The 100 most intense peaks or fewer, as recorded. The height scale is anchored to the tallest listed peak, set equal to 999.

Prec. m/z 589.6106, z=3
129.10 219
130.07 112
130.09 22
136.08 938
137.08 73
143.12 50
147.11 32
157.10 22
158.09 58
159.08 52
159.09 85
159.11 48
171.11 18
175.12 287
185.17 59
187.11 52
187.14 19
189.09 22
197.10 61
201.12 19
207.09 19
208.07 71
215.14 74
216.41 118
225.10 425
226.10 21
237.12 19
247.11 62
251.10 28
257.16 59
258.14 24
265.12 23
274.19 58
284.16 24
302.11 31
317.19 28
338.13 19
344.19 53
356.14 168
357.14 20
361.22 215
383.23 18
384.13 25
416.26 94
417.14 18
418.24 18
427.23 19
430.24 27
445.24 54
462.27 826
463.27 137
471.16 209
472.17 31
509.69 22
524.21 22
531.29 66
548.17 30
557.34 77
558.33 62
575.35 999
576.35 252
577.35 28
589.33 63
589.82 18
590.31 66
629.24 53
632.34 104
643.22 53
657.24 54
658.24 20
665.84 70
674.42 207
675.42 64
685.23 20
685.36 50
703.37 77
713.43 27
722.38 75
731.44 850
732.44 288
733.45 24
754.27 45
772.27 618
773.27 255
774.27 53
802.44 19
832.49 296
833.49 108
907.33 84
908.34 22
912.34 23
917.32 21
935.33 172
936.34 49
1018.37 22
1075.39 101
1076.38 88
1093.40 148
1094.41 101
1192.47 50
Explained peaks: 175.12 is y1 +R, 274.19 is y2 +V, 361.22 is y3 +S, 462.27 is y4 +T, 575.35 is y5 +L, 674.42 is y6 +V, 731.44 is y7 +G, 832.49 is y8 +T, 225.10 is b2 +SH, 356.14 is b3 +M, 471.16 is b4 +D, 657.24 is b5 +W, 772.27 is b6 +D, 935.33 is b7 +Y, 1093.40 is b9 +TG, 1192.47 is b10 +V, 158.09 is y1-17, 257.16 is y2-17, 344.19 is y3-17, 445.24 is y4-17, 557.34 is y5-18, 713.43 is y7-18, 207.09 is b2-18, 338.13 is b3-18, 754.27 is b6-18, 917.32 is b7-18, 1018.37 is b8-18, 509.69 is b8-18^2, 1075.39 is b9-18, 197.10 is a2, 629.24 is a5, 907.33 is a7, 129.10 is GV-28 internal, 157.10 is GV internal, 159.08 is TG internal, 159.11 is SV-28 internal, 187.11 is SV internal, 187.14 is LT-28 internal, 189.09 is TS internal, 215.14 is LT internal, 237.12 is YT-28 internal, 247.11 is YT-18 internal, 258.14 is TGV internal, 265.12 is YT internal, 302.11 is DW internal, 384.13 is HMD internal, 417.14 is DWD internal, 136.08 is imm(Y), 159.09 is imm(W), 137.08 is imm(Y) 13C, 226.10 is b2 13C, 357.14 is b3 13C, 463.27 is y4 13C, 472.17 is b4 13C, 576.35 is y5 13C, 577.35 is y5 13C2, 658.24 is b5 13C, 675.42 is y6 13C, 732.44 is y7 13C, 733.45 is y7 13C2, 773.27 is b6 13C, 833.49 is y8 13C, 936.34 is b7 13C, 1076.38 is b9-18 13C, 1094.41 is b9 13C
Shortlist: {"SHMDWDYTGVLTSVR": "very strong"}
Chemical formula: C77H115N21O25S | Calculated mass: 1765.8094 Da | Matched intensity: 85%
Probable co-eluting peptide: VLRDFKNDNLDILVATDVAAR (4+), giving 317.19 is y3, 416.26 is y4, 632.34 is y6, 703.37 is y7, 802.44 is y8

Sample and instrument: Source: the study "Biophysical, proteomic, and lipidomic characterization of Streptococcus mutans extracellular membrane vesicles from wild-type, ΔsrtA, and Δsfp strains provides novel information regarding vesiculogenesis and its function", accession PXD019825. Sample source (organism): Streptococcus mutans serotype C. Experimental condition: material: cytoplasmic membrane; medium: Terleckyj defined medium; genotype: sfp deletion. Enzyme used for proteolysis: trypsin. Spectrometer: Q Exactive HF.